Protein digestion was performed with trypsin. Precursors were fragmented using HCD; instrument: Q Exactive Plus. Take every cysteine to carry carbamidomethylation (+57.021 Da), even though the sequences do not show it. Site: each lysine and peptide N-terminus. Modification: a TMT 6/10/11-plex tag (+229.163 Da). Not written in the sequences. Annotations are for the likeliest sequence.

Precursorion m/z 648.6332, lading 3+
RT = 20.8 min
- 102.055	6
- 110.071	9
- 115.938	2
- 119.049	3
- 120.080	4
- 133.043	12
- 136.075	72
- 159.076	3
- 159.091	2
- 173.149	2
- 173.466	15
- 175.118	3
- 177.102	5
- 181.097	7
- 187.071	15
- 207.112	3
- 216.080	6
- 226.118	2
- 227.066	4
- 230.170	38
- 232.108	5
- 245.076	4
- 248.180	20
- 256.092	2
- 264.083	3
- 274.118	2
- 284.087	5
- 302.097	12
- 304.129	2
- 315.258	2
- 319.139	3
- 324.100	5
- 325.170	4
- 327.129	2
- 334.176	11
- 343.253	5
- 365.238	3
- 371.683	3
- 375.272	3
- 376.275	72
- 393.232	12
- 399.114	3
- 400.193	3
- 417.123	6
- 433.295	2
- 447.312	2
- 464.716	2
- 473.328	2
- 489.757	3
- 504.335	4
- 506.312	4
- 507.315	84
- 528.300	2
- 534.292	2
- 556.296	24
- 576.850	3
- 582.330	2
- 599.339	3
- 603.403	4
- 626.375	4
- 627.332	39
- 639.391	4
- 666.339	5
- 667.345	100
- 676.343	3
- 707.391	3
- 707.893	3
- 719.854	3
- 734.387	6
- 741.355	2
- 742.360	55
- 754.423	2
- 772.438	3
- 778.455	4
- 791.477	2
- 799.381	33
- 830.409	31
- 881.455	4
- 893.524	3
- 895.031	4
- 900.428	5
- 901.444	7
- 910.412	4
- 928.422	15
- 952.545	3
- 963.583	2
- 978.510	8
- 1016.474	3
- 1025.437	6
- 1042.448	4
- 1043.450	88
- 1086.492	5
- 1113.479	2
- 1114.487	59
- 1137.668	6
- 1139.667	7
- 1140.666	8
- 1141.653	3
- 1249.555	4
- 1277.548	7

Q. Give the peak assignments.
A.
  102.055 Imm-E
  133.043 Imm-C(cam)
  136.075 Imm-Y
  159.076 AD-CO internal
  187.071 AD internal
  227.066 ED-H2O internal
  230.170 cleaved tag
  245.076 ED internal
  284.087 DGE-H2O internal
  302.097 DGE internal
  324.100 YC internal
  334.176 y3++
  365.238 a1
  376.275 y1
  393.232 b1
  417.123 DGED internal
  507.315 y2
  528.300 a2
  556.296 b2
  599.339 a3
  627.332 b3
  667.345 y3
  742.360 b4
  799.381 b5
  830.409 y4
  900.428 a6
  901.444 y5
  910.412 b6-H2O
  928.422 b6
  1016.474 y6
  1025.437 b7-H2O
  1043.450 b7
  1086.492 a8
  1114.487 b8
  1249.555 a9
  1277.548 b9

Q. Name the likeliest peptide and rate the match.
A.
- YYADGEDAYCMK (99%)